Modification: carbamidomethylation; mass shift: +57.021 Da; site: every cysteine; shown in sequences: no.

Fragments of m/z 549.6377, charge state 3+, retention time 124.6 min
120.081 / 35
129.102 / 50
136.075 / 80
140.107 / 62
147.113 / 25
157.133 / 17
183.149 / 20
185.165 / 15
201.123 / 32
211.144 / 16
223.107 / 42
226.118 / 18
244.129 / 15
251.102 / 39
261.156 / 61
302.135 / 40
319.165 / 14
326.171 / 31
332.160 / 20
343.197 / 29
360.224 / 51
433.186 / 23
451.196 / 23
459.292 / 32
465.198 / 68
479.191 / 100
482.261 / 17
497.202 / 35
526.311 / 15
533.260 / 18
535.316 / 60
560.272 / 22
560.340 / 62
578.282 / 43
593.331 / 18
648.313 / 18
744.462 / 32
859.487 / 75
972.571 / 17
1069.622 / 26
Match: YSVDIPLDK(prop)TVVNK (very likely)
Modifications: propionylation on K9 | Chemical formula: C75H123N17O24 | Precursor error: -0.9 ppm | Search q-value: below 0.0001 | Neutral mass: 1645.891 Da | Order taken from the database: Y1-S2, V3-D4
Peak labels:
m/z 147.113: y1
m/z 261.156: y2
m/z 360.224: y3
m/z 459.292: y4
m/z 560.340: y5
m/z 744.462: y6
m/z 859.487: y7
m/z 972.571: y8
m/z 1069.622: y9
m/z 535.316: y9^2
m/z 251.102: b2
m/z 465.198: b4
m/z 578.282: b5
m/z 129.102: y1-H2O
m/z 244.129: y2-NH3
m/z 343.197: y3-NH3
m/z 526.311: y9-H2O^2
m/z 332.160: b3-H2O
m/z 560.272: b5-H2O
m/z 223.107: a2
m/z 183.149: internal-IP-CO
m/z 201.123: internal-TV
m/z 211.144: internal-IP
m/z 302.135: internal-SVD
m/z 326.171: internal-DIP
m/z 136.075: imm. Y

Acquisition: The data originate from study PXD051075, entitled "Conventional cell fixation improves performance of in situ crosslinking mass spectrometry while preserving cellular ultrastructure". Species listed for the study: Escherichia coli and Homo sapiens. Experimental condition: strain: A549; material: cells; treatment: 4% formaldehyde fixation; dose: 1 mM labeling reagent; time: 30 min labeling; medium: Ham's F-12K with 10% FBS. Protease for the digest: trypsin. Spectra were recorded on Orbitrap Eclipse using HCD fragmentation.